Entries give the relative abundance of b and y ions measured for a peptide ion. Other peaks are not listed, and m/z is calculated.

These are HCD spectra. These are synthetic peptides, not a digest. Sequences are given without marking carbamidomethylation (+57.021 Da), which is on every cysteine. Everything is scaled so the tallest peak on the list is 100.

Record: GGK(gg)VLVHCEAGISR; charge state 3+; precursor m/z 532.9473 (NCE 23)
115.050 3 b2
357.188 35 b3
396.687 8 y7^2
403.238 7 b7^2
432.257 12 y4
456.257 16 b4
465.217 33 y8^2
483.253 4 b8^2
503.294 15 y5
514.751 29 y9^2
547.774 11 b9^2
569.341 8 b5
571.293 50 y10^2
583.293 11 b10^2
620.827 100 y11^2
632.336 5 y6
668.409 8 b6
741.896 24 y12^2
792.367 13 y7
805.468 3 b7

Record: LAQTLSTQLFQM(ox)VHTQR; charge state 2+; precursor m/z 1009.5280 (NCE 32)
175.119 65 y1
185.128 20 b2
303.178 34 y2
313.187 48 b3
404.225 81 y3
414.235 48 b4
527.319 25 b5
541.284 100 y4
640.353 22 y5
746.372 16 y12^2
787.388 15 y6
802.914 19 y13^2
843.457 15 b8
915.447 36 y7
917.467 21 y15^2
956.541 13 b9
1062.515 56 y8
1175.599 36 y9
1303.658 33 y10
1404.705 27 y11
1491.737 45 y12
1604.821 14 y13

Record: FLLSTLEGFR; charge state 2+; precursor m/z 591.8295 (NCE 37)
175.119 11 y1
261.160 45 b2
322.187 2 y2
374.244 2 b3
379.209 24 y3
508.251 14 y4
621.336 15 y5
722.383 26 y6
809.415 82 y7
922.499 100 y8
1035.583 8 y9

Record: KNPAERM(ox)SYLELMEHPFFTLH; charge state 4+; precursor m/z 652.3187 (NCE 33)
156.077 100 y1
243.145 8 b2
269.161 10 y2
370.208 4 y3
381.203 10 y6^2
449.732 4 y7^2
517.277 4 y4
547.258 6 b9^2
579.774 2 y9^2
603.800 4 b10^2
615.959 1 b15^3
636.316 4 y10^2
648.310 2 b16^3
664.345 3 y5
668.322 3 b11^2
700.837 1 y11^2
724.864 3 b12^2
756.359 1 y18^3
757.379 1 y12^2
761.398 14 y6
788.710 5 y19^3
826.724 1 y20^3
854.905 2 b14^2
1027.500 1 y8
1093.510 1 b9

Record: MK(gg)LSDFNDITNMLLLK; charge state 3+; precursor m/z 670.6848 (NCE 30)
147.113 12 y1
187.144 1 y3^2
260.197 12 y2
373.281 13 y3
374.186 15 b2
416.752 2 y7^2
418.702 2 b6^2
475.724 5 b7^2
486.365 8 y4
487.270 13 b3
533.237 19 b8^2
574.302 6 b4
617.405 8 y5
640.303 4 b10^2
689.329 19 b5
697.324 1 b11^2
731.448 24 y6
762.845 3 b12^2
819.387 3 b13^2
832.496 100 y7
836.397 21 b6
945.580 13 y8
950.440 4 b7
1060.607 12 y9
1065.467 37 b8
1174.650 2 y10
1178.551 2 b9

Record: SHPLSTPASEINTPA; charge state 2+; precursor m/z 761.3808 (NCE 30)
187.108 100 y2
225.098 35 b2
288.155 12 y3
322.151 2 b3
396.206 1 b8^2
435.235 6 b4
504.243 6 b10^2
515.282 2 y5
522.267 3 b5
560.785 2 b11^2
617.807 2 b12^2
623.315 7 b6
668.331 7 b13^2
717.865 2 y14^2
791.405 6 b8
878.437 6 b9
1007.479 20 b10
1120.563 13 b11
1234.606 10 b12
1335.654 15 b13

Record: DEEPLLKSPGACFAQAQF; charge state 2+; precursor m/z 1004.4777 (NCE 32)
166.086 18 y1
245.077 100 b2
294.145 55 y2
365.182 24 y3
374.119 57 b3
471.172 47 b4
493.241 10 y4
564.278 7 y5
569.293 5 b11^2
584.256 55 b5
649.308 15 b12^2
697.340 63 b6
722.842 8 b13^2
758.361 9 b14^2
817.922 3 y15^2
822.390 4 b15^2
825.435 7 b7
857.909 18 b16^2
912.467 67 b8
1009.520 4 b9
1066.542 4 b10
1096.488 26 y10
1137.579 11 b11
1183.520 5 y11
1297.609 13 b12
1311.615 10 y12
1424.699 4 y13
1444.678 3 b13
1515.715 3 b14

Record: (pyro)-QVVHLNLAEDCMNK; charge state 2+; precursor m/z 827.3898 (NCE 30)
147.113 25 y1
261.156 31 y2
392.196 8 y3
429.745 5 b8^2
447.235 100 b4
552.227 30 y4
560.319 35 b5
667.254 17 y5
672.805 65 y11^2
674.362 45 b6
722.340 8 y12^2
787.446 38 b7
796.296 14 y6
858.483 21 b8
867.333 35 y7
980.418 20 y8
987.526 17 b9
1094.460 63 y9
1102.553 24 b10
1207.545 38 y10
1262.583 19 b11
1344.604 8 y11
1393.624 6 b12
1507.667 12 b13

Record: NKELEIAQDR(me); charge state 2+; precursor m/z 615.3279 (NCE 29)
189.135 12 y1
243.145 27 b2
304.162 3 y2
372.188 32 b3
432.220 8 y3
485.272 12 b4
503.257 29 y4
558.306 20 y9^2
614.314 11 b5
616.341 34 y5
727.398 9 b6
745.384 49 y6
798.436 2 b7
858.468 85 y7
987.511 100 y8
1041.521 3 b9

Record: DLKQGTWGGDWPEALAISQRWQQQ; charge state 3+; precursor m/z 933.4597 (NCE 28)
147.076 74 y1
275.135 30 y2
357.213 22 b3
485.272 13 b4
537.278 9 y8^2
643.341 9 b6
735.836 13 b13^2
745.374 22 y5
771.355 39 b14^2
777.905 9 y13^2
829.420 13 b7
863.415 26 b16^2
873.433 30 y6
960.465 100 y7
1058.490 17 b10
1073.549 52 y8
1105.553 26 b20^2
1144.586 35 y9
1198.593 17 b21^2
1244.569 26 b11
1262.622 26 b22^2
1326.651 17 b23^2

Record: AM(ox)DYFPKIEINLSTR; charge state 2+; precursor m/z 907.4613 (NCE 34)
175.119 11 y1
219.080 11 b2
334.107 27 b3
363.199 2 y3
497.170 5 b4
537.319 5 y9^2
585.846 19 y10^2
590.326 5 y5
644.238 2 b5
659.380 8 y11^2
703.410 13 y6
740.912 3 y12^2
798.425 2 y13^2
832.452 20 y7
945.536 28 y8
1073.631 11 y9
1170.684 100 y10
1317.753 17 y11
1480.816 3 y12
1595.843 4 y13

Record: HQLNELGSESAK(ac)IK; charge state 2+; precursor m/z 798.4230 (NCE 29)
147.113 29 y1
260.197 19 y2
266.125 88 b2
379.209 25 b3
430.302 10 y3
493.252 9 b4
588.372 17 y5
622.294 12 b5
668.828 9 b12^2
729.894 8 y13^2
735.378 17 b6
861.468 61 y8
974.552 33 y9
1008.474 10 b9
1095.506 23 b10
1103.594 23 y10
1166.544 10 b11
1217.637 55 y11
1330.721 100 y12
1336.649 36 b12
1449.733 12 b13
1458.780 10 y13

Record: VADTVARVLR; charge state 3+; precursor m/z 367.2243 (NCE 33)
171.113 7 b2
175.119 36 y1
288.203 4 y2
307.708 3 y5^2
357.243 5 y6^2
387.187 1 b4
387.271 8 y3
407.767 78 y7^2
465.280 53 y8^2
500.799 100 y9^2
614.410 1 y5
713.394 4 b7